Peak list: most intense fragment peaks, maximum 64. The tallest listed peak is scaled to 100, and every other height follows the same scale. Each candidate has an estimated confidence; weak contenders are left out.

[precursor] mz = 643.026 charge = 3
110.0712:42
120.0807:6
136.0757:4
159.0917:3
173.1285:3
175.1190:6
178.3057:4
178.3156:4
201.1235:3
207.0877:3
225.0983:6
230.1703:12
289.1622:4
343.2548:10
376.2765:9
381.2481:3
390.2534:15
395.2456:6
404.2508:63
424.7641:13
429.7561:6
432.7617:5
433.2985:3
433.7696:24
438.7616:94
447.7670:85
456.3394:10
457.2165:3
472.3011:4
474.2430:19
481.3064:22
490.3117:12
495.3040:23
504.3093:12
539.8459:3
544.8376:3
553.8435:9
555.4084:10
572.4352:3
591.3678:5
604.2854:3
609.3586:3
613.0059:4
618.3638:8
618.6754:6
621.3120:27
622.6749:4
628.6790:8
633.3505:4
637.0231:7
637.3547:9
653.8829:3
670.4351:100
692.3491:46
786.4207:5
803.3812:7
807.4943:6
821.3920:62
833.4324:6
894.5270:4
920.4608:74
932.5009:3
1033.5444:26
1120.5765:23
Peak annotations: 175.1190 y1, 289.1622 y3, 474.2430 y5, 621.3120 y6, 692.3491 y7, 821.3920 y8, 920.4608 y9, 1033.5444 y10, 1120.5765 y11, 343.2548 b1, 456.3394 b2, 555.4084 b3, 670.4351 b4, 807.4943 b5, 404.2508 b5^2, 894.5270 b6, 447.7670 b6^2, 504.3093 b7^2, 553.8435 b8^2, 618.3638 b9^2, 653.8829 b10^2, 457.2165 y5-NH3, 604.2854 y6-NH3, 803.3812 y8-H2O, 395.2456 b5-H2O^2, 438.7616 b6-H2O^2, 495.3040 b7-H2O^2, 544.8376 b8-H2O^2, 609.3586 b9-H2O^2, 637.0231 prec-H2O^3, 637.3547 prec-NH3^3, 173.1285 int SI-CO, 201.1235 int SI, 207.0877 int HS-H2O, 225.0983 int HS, 110.0712 immonium H, 120.0807 immonium F, 230.1703 cleaved tag
Candidate sequences:
  (tmt)-ILVDHSIVEAFGQGGR (prob. 99%)
Modified residues: a TMT 6/10/11-plex tag on the N-terminus | Theoretical neutral mass: 1926.0526 Da | Matched intensity: 82% | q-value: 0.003 | Measured neutral mass: 1926.056 Da

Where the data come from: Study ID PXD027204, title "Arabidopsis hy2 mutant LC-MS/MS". The specimen is from Arabidopsis thaliana. Sample details: strain: Col-4; material: seedlings; genotype: wild type; medium: half-strength Murashige and Skoog, 1% sucrose, agar; fraction: 5. Proteins were digested with trypsin. Acquisition details: instrument Orbitrap Fusion Lumos, fragmentation HCD.